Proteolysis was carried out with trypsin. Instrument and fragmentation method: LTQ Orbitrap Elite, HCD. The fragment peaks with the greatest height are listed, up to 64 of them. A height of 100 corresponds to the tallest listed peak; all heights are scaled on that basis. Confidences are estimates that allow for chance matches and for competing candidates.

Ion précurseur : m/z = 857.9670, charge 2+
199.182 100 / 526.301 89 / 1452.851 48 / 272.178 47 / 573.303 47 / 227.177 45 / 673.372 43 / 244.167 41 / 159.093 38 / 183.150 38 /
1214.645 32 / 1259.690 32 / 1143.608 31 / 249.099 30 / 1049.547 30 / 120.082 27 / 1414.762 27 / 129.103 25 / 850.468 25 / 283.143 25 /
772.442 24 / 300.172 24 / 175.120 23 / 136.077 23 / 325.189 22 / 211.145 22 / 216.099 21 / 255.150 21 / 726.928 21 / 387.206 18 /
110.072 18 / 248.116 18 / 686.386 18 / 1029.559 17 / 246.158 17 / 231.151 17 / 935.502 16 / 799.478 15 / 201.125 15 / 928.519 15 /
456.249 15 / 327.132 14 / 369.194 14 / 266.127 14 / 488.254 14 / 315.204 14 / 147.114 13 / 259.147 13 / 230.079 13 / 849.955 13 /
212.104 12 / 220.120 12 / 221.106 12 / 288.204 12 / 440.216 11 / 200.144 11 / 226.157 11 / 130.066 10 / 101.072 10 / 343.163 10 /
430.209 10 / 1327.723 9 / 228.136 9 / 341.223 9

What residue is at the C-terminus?
Lysine, K.

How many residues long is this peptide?
15 residues long.

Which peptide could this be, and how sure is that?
{"LINDPINYVFPNAPK": "firm"}

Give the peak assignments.
120.082 (immonium F), 129.103 (y1-H2O), 136.077 (immonium Y), 147.114 (y1), 199.182 (a2), 226.157 (y2-H2O), 227.177 (b2), 244.167 (y2), 283.143 (internal PNA), 315.204 (y3), 325.189 (internal PIN), 327.132 (internal NDP), 341.223 (b3), 343.163 (internal IND), 430.209 (internal FPNA), 440.216 (internal INDP), 456.249 (b4), 488.254 (internal PINY), 526.301 (y5), 573.303 (y10-NH3++), 673.372 (y6), 772.442 (y7), 935.502 (y8), 1049.547 (y9), 1259.690 (y11)

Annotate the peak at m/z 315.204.
Ion: y3. m/z: 315.204. Corresponds to the last 3 residues (APK), charge 1+.